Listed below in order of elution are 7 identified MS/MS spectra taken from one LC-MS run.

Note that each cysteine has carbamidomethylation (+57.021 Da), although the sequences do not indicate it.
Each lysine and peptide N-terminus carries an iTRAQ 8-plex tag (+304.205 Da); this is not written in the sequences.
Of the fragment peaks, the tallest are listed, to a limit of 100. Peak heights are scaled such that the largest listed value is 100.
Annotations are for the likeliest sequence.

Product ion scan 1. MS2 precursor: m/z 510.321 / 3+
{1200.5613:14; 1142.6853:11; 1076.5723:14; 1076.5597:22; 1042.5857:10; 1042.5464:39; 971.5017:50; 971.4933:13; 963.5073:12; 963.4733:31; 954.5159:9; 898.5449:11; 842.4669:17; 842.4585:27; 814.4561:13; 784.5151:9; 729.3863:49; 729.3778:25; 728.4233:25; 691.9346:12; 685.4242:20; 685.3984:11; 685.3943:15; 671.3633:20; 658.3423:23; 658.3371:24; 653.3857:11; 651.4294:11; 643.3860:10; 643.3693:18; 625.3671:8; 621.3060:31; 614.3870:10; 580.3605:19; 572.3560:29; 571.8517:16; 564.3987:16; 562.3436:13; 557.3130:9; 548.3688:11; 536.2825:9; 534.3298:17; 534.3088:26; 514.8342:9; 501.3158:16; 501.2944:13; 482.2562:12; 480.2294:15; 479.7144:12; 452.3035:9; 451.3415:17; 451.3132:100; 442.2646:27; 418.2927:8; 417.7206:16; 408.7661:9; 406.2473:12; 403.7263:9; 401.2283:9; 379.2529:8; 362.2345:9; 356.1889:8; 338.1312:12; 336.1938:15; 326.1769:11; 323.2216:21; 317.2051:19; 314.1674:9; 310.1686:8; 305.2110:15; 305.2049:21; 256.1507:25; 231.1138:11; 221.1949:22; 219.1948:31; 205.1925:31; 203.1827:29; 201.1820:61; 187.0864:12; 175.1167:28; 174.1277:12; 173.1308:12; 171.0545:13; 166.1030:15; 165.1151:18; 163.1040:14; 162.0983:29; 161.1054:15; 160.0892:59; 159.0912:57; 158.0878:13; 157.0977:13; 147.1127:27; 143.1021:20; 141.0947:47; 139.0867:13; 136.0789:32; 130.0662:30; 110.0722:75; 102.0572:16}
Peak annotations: 175.1167 is y1; 501.3158 is y4; 572.3560 is y5; 685.4242 is y6; 784.5151 is y7; 898.5449 is y8; 362.2345 is b1; 514.8342 is b7++; 1142.6853 is b8; 571.8517 is b8++; 614.3870 is b3-NH3; 728.4233 is b4-NH3; 305.2110 is cleaved tag
Possible sequences:
* GRLNVLANVIR - very likely
Formula: C60[13C]7H121N22[15N]O17; Observed mass: 1527.941 Da

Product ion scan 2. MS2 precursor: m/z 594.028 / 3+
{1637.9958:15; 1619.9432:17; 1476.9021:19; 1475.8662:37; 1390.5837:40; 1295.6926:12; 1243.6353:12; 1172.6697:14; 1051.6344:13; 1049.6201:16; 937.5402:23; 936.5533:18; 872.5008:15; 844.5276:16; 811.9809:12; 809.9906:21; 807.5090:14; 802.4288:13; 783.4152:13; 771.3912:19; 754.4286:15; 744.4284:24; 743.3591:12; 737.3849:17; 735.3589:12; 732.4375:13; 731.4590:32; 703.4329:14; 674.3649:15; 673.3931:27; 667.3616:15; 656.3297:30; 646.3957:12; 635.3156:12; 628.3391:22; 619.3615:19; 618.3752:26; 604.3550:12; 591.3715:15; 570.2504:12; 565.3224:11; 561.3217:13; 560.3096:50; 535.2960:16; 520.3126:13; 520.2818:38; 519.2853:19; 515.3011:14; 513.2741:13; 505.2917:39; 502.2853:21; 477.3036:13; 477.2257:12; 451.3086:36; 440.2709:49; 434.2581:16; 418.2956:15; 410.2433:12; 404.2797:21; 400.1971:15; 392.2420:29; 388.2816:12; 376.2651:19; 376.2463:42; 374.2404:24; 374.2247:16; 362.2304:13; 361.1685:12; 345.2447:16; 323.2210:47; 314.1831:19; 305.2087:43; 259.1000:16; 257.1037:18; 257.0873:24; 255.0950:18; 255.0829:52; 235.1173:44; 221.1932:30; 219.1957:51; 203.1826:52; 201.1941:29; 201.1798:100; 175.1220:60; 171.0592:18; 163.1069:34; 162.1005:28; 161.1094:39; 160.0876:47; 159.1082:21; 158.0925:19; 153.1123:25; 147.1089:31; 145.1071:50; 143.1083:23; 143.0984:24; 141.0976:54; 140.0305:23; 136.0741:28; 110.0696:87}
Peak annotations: 175.1220 is y1; 807.5090 is y4; 936.5533 is y5; 1049.6201 is y6; 376.2463 is b1; 505.2917 is b2; 618.3752 is b3; 731.4590 is b4; 158.0925 is y1-NH3; 477.3036 is a2
Possible sequences:
* AELLLEEAKR - very likely
Formula: C65[13C]14H138N20[15N]2O23; Source protein: Laminin subunit beta-1 (Lamb1, P02469); Observed mass: 1779.062 Da

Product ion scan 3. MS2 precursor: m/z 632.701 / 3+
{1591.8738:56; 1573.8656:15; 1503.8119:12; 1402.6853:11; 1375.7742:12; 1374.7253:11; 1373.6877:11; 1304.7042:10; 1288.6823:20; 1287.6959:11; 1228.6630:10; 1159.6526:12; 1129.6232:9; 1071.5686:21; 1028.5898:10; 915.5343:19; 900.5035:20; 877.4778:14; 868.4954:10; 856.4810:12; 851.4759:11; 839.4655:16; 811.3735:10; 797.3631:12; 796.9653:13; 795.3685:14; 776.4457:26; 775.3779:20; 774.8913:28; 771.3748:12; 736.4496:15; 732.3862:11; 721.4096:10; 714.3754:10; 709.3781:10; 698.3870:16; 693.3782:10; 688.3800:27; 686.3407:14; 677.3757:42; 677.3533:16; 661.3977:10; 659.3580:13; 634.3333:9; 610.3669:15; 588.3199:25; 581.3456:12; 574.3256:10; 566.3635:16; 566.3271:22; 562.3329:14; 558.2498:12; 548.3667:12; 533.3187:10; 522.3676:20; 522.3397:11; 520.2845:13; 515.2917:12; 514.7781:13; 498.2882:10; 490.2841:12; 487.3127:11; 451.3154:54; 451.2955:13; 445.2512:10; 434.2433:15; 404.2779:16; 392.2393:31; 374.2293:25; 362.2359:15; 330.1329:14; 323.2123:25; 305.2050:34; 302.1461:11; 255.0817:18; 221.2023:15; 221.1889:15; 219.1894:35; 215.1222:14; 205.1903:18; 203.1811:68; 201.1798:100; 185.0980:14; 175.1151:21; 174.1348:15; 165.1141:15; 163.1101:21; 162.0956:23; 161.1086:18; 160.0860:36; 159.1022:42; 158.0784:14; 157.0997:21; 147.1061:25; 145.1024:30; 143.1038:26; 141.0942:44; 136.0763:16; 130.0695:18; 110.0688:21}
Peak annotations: 451.3154 is y1; 736.4496 is y4; 851.4759 is y5; 610.3669 is y8++; 392.2393 is b1; 677.3757 is b4; 776.4457 is b5; 487.3127 is b2-H2O; 659.3580 is b4-H2O
Possible sequences:
* SLGDVLRDVDAK - very likely
Formula: C68[13C]14H142N22[15N]2O26; Source protein: Translation initiation factor eIF2B subunit epsilon (Eif2b5, Q8CHW4); Observed mass: 1895.081 Da

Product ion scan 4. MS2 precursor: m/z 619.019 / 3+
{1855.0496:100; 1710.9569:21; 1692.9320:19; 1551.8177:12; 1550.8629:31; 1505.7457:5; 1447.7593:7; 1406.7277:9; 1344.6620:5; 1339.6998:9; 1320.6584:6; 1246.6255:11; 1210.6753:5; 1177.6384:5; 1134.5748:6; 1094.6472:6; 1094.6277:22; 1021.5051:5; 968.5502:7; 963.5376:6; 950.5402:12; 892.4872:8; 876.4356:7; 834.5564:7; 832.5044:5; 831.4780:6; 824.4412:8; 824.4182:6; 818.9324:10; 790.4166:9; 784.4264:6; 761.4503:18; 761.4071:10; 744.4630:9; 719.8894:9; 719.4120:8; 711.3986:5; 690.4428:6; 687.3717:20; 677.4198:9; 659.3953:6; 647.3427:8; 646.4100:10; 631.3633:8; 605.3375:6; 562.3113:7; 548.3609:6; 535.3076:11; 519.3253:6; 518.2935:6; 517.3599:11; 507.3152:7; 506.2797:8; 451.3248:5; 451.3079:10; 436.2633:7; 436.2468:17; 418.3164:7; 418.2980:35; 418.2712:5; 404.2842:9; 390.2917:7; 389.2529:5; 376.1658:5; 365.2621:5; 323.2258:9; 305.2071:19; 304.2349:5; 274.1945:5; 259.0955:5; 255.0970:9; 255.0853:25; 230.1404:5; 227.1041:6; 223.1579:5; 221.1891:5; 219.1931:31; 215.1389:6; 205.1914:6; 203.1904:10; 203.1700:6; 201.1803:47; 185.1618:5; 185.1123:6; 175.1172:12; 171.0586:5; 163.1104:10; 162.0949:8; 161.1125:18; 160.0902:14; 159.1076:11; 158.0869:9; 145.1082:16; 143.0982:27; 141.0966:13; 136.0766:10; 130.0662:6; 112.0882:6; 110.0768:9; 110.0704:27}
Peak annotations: 175.1172 is y1; 834.5564 is y4; 1094.6277 is y6; 605.3375 is y7++; 418.2980 is b1; 517.3599 is b2; 646.4100 is b3; 892.4872 is b5; 1021.5051 is b6; 784.4264 is b8++; 1550.8629 is b8-NH3; 1855.0496 is precursor; 112.0882 is Imm-R-NH3
Possible sequences:
* LVEDMENKIR - very likely
Formula: C66[13C]14H139N21[15N]2O24S; Source protein: F-actin-capping protein subunit beta (Capzb, P47757); Observed mass: 1854.035 Da

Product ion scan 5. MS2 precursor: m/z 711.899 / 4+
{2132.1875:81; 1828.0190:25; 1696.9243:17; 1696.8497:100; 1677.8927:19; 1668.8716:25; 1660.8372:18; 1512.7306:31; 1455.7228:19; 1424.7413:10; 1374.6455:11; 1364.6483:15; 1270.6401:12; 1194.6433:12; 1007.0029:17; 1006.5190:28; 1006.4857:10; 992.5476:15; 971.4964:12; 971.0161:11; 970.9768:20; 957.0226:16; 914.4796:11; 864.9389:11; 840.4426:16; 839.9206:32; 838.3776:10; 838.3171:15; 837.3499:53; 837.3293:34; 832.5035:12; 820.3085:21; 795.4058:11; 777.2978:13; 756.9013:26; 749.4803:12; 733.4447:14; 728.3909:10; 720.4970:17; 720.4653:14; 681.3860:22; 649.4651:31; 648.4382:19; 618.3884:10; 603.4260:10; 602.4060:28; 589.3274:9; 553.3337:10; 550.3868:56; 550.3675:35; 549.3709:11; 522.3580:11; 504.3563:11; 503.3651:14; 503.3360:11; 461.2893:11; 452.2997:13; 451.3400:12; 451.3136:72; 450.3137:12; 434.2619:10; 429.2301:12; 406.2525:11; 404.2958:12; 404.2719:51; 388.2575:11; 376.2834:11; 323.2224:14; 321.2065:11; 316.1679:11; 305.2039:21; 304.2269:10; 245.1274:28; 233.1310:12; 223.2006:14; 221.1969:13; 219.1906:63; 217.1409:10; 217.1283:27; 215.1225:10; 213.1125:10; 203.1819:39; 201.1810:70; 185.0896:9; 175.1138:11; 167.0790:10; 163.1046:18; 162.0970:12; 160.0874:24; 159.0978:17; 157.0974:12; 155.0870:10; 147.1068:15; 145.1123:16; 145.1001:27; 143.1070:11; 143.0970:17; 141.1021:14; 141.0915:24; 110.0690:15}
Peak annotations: 451.3136 is y1; 550.3868 is y2; 649.4651 is y3; 720.4970 is y4; 618.3884 is y9++; 406.2525 is b1; 553.3337 is b2; 681.3860 is b4; 1194.6433 is b8; 728.3909 is b11++; 756.9013 is b12++; 1696.8497 is b14; 970.9768 is b16++; 1006.5190 is b17++; 589.3274 is b8-NH3++; 839.9206 is b14-H2O++; 1668.8716 is a14; 316.1679 is internal PFA
Possible sequences:
* TFGAPRPYSSSGPSPFALAVVK - near certain
Formula: C118[13C]14H206N32[15N]2O35; Source protein: Cordon-bleu protein-like 1 (Cobll1, Q3UMF0); Observed mass: 2843.567 Da

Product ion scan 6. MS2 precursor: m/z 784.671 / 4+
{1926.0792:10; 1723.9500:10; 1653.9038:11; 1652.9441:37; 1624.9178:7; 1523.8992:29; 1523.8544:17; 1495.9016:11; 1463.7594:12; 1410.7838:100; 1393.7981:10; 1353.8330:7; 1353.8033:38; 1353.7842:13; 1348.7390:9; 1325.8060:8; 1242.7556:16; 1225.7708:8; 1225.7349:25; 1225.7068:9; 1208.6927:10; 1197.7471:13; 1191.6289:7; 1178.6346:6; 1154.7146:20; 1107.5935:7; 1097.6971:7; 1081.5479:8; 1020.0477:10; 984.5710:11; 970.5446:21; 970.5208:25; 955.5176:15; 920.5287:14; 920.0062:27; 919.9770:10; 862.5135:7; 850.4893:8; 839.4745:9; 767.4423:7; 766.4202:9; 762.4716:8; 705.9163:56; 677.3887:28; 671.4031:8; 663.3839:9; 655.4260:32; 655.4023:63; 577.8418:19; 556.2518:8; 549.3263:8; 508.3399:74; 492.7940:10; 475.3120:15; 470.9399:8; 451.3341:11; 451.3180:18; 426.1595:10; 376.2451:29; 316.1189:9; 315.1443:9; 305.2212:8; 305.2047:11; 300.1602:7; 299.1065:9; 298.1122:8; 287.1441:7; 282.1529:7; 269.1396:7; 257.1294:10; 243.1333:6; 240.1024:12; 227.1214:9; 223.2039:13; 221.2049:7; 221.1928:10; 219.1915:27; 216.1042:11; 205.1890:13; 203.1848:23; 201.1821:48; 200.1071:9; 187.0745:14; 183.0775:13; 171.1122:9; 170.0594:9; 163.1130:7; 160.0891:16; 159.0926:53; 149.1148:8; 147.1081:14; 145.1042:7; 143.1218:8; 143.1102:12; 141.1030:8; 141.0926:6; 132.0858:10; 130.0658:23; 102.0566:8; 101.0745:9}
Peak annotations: 451.3180 is y1; 508.3399 is y2; 655.4023 is y3; 970.5208 is y5; 376.2451 is b1; 475.3120 is b2; 984.5710 is b7; 492.7940 is b7++; 549.3263 is b8++; 1154.7146 is b9; 577.8418 is b9++; 1225.7349 is b10; 1353.7842 is b11; 677.3887 is b11++; 1410.7838 is b12; 705.9163 is b12++; 1523.8992 is b13; 1652.9441 is b14; 1723.9500 is b15; 920.0062 is b16++; 955.5176 is b17++; 766.4202 is y4-H2O; 1081.5479 is y6-NH3; 671.4031 is b4-NH3; 1208.6927 is b10-NH3; 1393.7981 is b12-NH3; 171.1122 is internal LG; 243.1333 is internal LE; 315.1443 is internal QW; 159.0926 is Imm-W
Possible sequences:
* AVGRPAQLGAQGLEADAQQWEFGK - near certain
Formula: C125[13C]14H219N39[15N]2O41; Source protein: 182 kDa tankyrase-1-binding protein (Tnks1bp1, P58871); Observed mass: 3134.655 Da

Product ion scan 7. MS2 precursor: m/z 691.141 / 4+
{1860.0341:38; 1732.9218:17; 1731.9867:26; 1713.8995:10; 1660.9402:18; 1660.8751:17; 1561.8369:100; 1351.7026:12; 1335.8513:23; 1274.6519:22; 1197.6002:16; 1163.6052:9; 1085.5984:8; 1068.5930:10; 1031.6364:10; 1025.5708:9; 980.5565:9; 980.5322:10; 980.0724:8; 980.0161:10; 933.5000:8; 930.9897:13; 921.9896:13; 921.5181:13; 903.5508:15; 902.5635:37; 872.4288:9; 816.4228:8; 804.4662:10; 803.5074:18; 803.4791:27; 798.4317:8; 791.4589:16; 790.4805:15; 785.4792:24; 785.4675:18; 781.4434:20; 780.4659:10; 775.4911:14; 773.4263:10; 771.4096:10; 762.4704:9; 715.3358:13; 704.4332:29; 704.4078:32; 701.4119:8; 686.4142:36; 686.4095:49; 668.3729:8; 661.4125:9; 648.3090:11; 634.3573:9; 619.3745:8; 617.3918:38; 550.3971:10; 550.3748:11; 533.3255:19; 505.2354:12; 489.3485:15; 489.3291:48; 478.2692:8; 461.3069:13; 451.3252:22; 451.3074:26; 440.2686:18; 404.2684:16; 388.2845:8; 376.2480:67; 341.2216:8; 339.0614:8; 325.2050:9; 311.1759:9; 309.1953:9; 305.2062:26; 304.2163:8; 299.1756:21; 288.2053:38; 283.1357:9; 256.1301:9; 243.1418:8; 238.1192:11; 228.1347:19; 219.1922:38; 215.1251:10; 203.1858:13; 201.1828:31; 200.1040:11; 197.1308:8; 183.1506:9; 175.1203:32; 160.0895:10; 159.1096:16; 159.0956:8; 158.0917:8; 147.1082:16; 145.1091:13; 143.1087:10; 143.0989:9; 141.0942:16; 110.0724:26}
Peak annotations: 175.1203 is y1; 288.2053 is y2; 816.4228 is y7; 1085.5984 is y9; 1351.7026 is y11; 1561.8369 is y13; 1660.9402 is y14; 1860.0341 is y16; 376.2480 is b1; 489.3291 is b2; 617.3918 is b3; 704.4332 is b4; 803.4791 is b5; 902.5635 is b6; 158.0917 is y1-NH3; 1068.5930 is y9-NH3; 1197.6002 is y10-NH3; 921.5181 is y16-H2O++; 921.9896 is y16-NH3++; 686.4142 is b4-H2O; 785.4792 is b5-H2O; 110.0724 is Imm-H
Possible sequences:
* ALQSVVQAVPLHELREQAAELR - near certain
Formula: C114[13C]7H205N36[15N]O36; Source protein: 26S proteasome non-ATPase regulatory subunit 5 (Psmd5, Q8BJY1); Observed mass: 2760.535 Da

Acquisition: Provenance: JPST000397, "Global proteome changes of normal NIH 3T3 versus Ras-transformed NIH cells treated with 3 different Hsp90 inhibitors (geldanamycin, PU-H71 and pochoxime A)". Organism(s): Mus musculus. An isogenic pair of normal and Ras-transformed NIH-3T3 mouse fibroblasts was used to test how three chemically different Hsp90 inhibitors (geldanamycin, PU-H71, pochoxime A) change the proteome, and whether transformed cells are more sensitive. Cells were treated at IC25 doses or with DMSO for 24 h, and the eight conditions were multiplexed with iTRAQ 8-plex in three biological experiments, each fractionated before LC-MS/MS. Experimental condition: material: cultured fibroblast cells; time: 24 h treatment; medium: DMEM with 10% fetal bovine serum; mixed in run: normal NIH-3T3 and Ras-transformed NIH-3T3 cells treated with vehicle (DMSO), geldanamycin, PU-H71 or pochoxime A. The proteins were cleaved with trypsin. Note that the instrument was TripleTOF 5600.